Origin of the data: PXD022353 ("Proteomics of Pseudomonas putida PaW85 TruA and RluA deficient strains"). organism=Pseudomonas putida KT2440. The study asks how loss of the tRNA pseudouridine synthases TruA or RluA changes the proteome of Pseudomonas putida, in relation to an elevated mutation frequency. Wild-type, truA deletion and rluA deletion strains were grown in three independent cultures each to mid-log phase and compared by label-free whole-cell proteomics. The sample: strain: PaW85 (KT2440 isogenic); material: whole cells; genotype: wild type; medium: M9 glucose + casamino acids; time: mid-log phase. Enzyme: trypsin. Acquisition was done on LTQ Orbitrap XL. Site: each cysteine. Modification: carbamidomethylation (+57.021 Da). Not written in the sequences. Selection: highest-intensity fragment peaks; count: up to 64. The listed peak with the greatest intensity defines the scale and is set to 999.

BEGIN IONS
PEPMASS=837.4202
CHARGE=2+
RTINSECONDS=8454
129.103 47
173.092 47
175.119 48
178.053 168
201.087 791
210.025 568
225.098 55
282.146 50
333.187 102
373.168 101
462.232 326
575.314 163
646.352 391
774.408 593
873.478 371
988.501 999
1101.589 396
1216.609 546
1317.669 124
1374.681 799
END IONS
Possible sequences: {"EAVGTDIDVQAIEASR": "50%", "EAVGTDIDVQALEASR": "50%"}
Measured neutral mass: 1672.826 Da
Peak labels (best match):
a2	173.092
y1	175.119
b2	201.087
b3-H2O	282.146
y3	333.187
internal-VGTD	373.168
y4	462.232
y5	575.314
y6	646.352
y7	774.408
y8	873.478
y9	988.501
y10	1101.589
y11	1216.609
y12	1317.669
y13	1374.681